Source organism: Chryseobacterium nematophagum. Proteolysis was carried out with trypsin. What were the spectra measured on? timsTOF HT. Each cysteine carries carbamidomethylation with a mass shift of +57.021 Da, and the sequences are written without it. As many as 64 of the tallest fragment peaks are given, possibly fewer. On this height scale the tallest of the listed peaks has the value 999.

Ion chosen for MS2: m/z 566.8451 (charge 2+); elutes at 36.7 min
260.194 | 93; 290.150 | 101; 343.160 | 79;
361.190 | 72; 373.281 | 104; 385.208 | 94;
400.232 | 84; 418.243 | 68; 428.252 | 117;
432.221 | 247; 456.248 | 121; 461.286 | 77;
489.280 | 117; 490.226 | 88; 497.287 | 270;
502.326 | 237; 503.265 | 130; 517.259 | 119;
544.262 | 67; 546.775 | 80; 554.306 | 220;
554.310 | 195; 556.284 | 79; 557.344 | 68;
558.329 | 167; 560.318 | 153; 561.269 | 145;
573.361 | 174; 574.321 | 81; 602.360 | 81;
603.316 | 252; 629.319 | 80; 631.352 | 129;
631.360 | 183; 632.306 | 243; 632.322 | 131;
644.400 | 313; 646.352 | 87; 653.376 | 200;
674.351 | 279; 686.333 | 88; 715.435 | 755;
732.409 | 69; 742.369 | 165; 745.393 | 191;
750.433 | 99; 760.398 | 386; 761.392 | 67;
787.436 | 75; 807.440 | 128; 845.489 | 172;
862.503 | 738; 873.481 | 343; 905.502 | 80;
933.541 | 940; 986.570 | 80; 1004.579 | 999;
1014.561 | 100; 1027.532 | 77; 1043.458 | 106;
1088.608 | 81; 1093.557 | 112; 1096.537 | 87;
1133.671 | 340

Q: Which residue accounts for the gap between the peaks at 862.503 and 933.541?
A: The gap equals 71.038 and corresponds to alanine (A), which has a residue mass of 71.037.

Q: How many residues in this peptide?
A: Its length is 11 residues.

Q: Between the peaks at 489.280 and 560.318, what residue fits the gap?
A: Subtraction gives 71.038, which matches the residue mass of alanine (A) (71.037).

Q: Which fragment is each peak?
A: y2 +LK at 260.194 | y3 +L at 373.281 | y4 +E at 502.326 | y5 +A at 573.361 | y6 +A at 644.400 | y7 +A at 715.435 | y8 +F at 862.503 | y9 +A at 933.541 | y10 +A at 1004.579 | b4 at 418.243 | b5 +A at 489.280 | b6 +A at 560.318 | b7 +A at 631.352 | b8 +E at 760.398 | b9 +L at 873.481 | b10 +L at 986.570 | b4-H2O at 400.232 | a5 at 461.286 | a8 at 732.409 | a9 at 845.489 | prec-NH3^2 at 558.329 | internal AAF at 290.150 | internal AAAE at 343.160 | internal AAFA at 361.190 | internal AAEL at 385.208

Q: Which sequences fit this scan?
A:
- KAAFAAAELLK: 99%

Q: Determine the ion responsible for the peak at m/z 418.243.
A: Ion: b4. m/z: 418.243. Corresponds to the first 4 residues (KAAF), charge 1+.

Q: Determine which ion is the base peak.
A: Ion: y10. m/z: 1004.579. Corresponds to the last 10 residues (AAFAAAELLK), charge 1+.

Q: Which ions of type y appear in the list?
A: y2, y3, y4, y5, y6, y7, y8, y9 and y10.